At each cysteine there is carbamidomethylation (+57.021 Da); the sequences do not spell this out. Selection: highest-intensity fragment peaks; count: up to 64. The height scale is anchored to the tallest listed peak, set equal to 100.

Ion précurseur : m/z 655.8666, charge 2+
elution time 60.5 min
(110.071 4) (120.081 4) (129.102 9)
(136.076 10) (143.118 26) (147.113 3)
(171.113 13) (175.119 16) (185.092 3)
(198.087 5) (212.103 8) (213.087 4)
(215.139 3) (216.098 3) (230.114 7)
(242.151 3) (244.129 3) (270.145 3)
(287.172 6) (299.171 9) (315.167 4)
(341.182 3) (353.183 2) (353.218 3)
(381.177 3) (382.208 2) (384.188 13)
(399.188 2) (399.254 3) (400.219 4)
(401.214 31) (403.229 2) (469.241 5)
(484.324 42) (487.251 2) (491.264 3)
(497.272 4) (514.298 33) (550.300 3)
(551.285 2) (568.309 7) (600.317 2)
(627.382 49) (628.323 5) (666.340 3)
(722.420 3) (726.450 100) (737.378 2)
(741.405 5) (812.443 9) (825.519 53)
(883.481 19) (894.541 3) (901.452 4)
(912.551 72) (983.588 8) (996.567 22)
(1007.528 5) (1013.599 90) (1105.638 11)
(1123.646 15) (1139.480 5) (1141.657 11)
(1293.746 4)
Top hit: ASGVLAALHCLAK (prob. 90%)
Modifications: only the fixed ones | Molecular formula: C57H99N17O16S | Theoretical neutral mass: 1309.7176 Da | Mass error: +0.8 ppm | Matched intensity: 12% | Cleavages seen: 8 of 12 | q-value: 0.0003 | Stretches of unproven order: A1-G3, C10-A12
Peak identities: 147.113 y1, 491.264 y4, 628.323 y5, 741.405 y6, 812.443 y7, 883.481 y8, 996.567 y9, 216.098 b3, 315.167 b4, 129.102 y1-H2O, 198.087 b3-H2O, 287.172 a4, 110.071 H immonium

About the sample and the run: Digest: trypsin. For these measurements the instrument was Orbitrap Exploris 480.